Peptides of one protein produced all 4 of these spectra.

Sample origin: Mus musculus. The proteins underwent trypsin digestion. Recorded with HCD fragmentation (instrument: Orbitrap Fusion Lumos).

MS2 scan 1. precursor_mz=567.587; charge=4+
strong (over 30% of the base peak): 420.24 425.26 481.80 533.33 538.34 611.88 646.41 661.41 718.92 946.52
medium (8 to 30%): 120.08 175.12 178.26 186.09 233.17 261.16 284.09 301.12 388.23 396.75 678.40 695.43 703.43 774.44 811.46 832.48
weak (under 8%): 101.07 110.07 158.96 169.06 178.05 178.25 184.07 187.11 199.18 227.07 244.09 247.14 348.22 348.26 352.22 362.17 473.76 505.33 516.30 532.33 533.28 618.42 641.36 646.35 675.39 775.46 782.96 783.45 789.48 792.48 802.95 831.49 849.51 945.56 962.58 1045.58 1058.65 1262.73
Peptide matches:
1. [TMTpro]-DLLGQDVFLIGPPGPLRR: 99%
Ions assigned: 175.12 is y1; 695.43 is y6; 348.22 is y6^2; 792.48 is y7; 396.75 is y7^2; 849.51 is y8; 425.26 is y8^2; 962.58 is y9; 481.80 is y9^2; 538.34 is y10^2; 611.88 is y11^2; 661.41 is y12^2; 718.92 is y13^2; 782.96 is y14^2; 811.46 is y15^2; 420.24 is b1; 533.33 is b2; 646.41 is b3; 703.43 is b4; 831.49 is b5; 946.52 is b6; 1045.58 is b7; 678.40 is y6-NH3; 775.46 is y7-NH3; 388.23 is y7-NH3^2; 832.48 is y8-NH3; 945.56 is y9-NH3; 1058.65 is y10-NH3; 774.44 is y14-NH3^2; 802.95 is y15-NH3^2; 505.33 is a2; 618.42 is a3; 186.09 is internal GQ; 233.17 is internal FL-CO; 244.09 is internal QD; 247.14 is internal VF; 261.16 is internal FL; 301.12 is internal GQD; 362.17 is internal DVF; 101.07 is imm(Q); 120.08 is imm(F); 783.45 is y14^2 iso1

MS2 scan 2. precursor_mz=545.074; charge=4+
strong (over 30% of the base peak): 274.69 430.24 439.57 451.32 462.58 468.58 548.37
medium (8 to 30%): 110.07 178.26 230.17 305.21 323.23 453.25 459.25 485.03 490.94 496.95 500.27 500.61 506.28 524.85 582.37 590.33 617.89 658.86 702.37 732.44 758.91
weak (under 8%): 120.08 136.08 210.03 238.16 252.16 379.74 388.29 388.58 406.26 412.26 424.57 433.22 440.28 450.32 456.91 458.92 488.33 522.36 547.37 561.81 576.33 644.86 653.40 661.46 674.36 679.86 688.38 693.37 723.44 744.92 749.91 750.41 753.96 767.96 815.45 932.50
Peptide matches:
1. [TMTpro]-RFELQGSGHSLLPK[TMTpro]: 99%
Ions assigned: 451.32 is y1; 548.37 is y2; 274.69 is y2^2; 661.46 is y3; 561.81 is b7^2; 590.33 is b8^2; 658.86 is b9^2; 439.57 is b9^3; 702.37 is b10^2; 468.58 is b10^3; 758.91 is b11^2; 506.28 is b11^3; 815.45 is b12^2; 576.33 is b13^3; 693.37 is b10-H2O^2; 749.91 is b11-H2O^2; 750.41 is b11-NH3^2; 110.07 is imm(H); 120.08 is imm(F); 305.21 is intact tag

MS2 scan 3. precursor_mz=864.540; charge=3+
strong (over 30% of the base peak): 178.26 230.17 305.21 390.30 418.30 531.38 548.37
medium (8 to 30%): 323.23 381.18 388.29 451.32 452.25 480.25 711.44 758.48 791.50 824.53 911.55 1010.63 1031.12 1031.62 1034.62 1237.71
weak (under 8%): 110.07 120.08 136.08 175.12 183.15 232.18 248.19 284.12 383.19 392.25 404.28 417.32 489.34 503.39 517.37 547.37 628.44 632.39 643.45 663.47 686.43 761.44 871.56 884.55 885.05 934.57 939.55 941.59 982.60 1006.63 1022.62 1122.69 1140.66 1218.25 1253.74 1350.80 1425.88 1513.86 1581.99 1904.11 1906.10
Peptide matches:
1. [TMTpro]-ILPPGEVPLK[TMTpro]DLYPK[TMTpro]: 99%
Ions assigned: 451.32 is y1; 548.37 is y2; 711.44 is y3; 824.53 is y4; 939.55 is y5; 686.43 is y6^2; 1581.99 is y8; 791.50 is y8^2; 982.60 is y12^2; 1031.12 is y13^2; 418.30 is b1; 531.38 is b2; 628.44 is b3; 911.55 is b6; 1010.63 is b7; 884.55 is b11^2; 1022.62 is b13^2; 390.30 is a1; 503.39 is a2; 284.12 is internal PGE; 381.18 is internal PPGE; 383.19 is internal PGEV; 480.25 is internal PPGEV; 643.45 is internal PLK[TMTpro]; 758.48 is internal PLK[TMTpro]D; 871.56 is internal PLK[TMTpro]DL; 1034.62 is internal PLK[TMTpro]DLY; 136.08 is imm(Y); 305.21 is intact tag; 1031.62 is y13^2 iso1

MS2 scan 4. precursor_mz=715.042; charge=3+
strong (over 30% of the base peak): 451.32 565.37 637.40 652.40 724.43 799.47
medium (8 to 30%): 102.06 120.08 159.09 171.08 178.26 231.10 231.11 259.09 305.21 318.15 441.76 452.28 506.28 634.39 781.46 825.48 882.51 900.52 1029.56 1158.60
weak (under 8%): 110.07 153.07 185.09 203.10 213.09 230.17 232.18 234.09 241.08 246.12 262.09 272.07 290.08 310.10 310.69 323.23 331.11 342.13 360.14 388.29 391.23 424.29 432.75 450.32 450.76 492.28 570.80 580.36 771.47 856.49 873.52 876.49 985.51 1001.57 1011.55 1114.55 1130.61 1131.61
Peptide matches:
1. [TMTpro]-FLSFTEEC[Carbamidomethyl]TSWK[TMTpro]: 99%
Ions assigned: 451.32 is y1; 637.40 is y2; 724.43 is y3; 825.48 is y4; 985.51 is y5; 1114.55 is y6; 452.28 is b1; 565.37 is b2; 652.40 is b3; 799.47 is b4; 900.52 is b5; 1029.56 is b6; 1158.60 is b7; 310.69 is y2-NH3^2; 634.39 is b3-H2O; 781.46 is b4-H2O; 882.51 is b5-H2O; 1011.55 is b6-H2O; 424.29 is a1; 771.47 is a4; 1001.57 is a6; 1130.61 is a7; 203.10 is internal TE-CO; 213.09 is internal TE-H2O; 231.10 is internal TE; 234.09 is internal C[Carbamidomethyl]T-CO; 241.08 is internal EE-H2O; 259.09 is internal EE; 262.09 is internal C[Carbamidomethyl]T; 272.07 is internal EC[Carbamidomethyl]-H2O; 290.08 is internal EC[Carbamidomethyl]; 342.13 is internal TEE-H2O; 360.14 is internal TEE; 102.06 is imm(E); 120.08 is imm(F); 159.09 is imm(W); 305.21 is intact tag; 1131.61 is a7 iso1

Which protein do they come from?
von Willebrand factor A domain-containing protein 8 (Vwa8, Q8CC88).